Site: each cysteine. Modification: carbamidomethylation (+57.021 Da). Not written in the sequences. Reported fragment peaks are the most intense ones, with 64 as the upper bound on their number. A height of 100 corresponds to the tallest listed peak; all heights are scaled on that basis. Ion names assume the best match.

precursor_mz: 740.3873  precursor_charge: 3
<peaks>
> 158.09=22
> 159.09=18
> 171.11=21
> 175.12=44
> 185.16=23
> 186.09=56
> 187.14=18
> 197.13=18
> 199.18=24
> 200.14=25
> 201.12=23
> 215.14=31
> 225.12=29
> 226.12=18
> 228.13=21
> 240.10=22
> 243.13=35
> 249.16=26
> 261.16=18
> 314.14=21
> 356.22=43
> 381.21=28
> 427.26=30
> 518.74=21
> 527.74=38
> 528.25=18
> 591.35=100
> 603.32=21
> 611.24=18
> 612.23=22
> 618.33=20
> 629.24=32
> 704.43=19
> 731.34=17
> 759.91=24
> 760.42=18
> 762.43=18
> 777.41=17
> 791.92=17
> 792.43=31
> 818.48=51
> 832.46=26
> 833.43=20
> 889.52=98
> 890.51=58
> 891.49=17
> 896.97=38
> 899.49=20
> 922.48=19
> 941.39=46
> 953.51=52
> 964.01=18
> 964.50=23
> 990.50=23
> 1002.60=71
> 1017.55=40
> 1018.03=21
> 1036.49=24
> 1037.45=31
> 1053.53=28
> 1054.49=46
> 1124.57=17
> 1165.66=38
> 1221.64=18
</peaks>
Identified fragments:
- 381.21: y3 +SFK
- 591.35: y5 +PL
- 704.43: y6 +L
- 818.48: y7 +N
- 889.52: y8 +A
- 1002.60: y9 +I
- 1165.66: y10 +Y
- 629.24: b5
- 941.39: b8 +PTN
- 1054.49: b9 +L
- 240.10: b2-NH3
- 611.24: b5-H2O
- 612.23: b5-NH3
- 1036.49: b9-H2O
- 1037.45: b9-NH3
Sequence: QQEQDPTNLYIANLPLSFK
Certainty: high, 90%
Calculated monoisotopic mass: 2218.1270 Da
Intensity explained: 34%
Backbone bonds with an ion: 9 of 18
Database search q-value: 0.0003
Observed mass: 2218.140 Da

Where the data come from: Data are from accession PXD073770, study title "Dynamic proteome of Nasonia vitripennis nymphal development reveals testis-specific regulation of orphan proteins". The sample comes from Nasonia vitripennis. The proteins were cleaved with trypsin. Acquisition instrument: Q Exactive HF.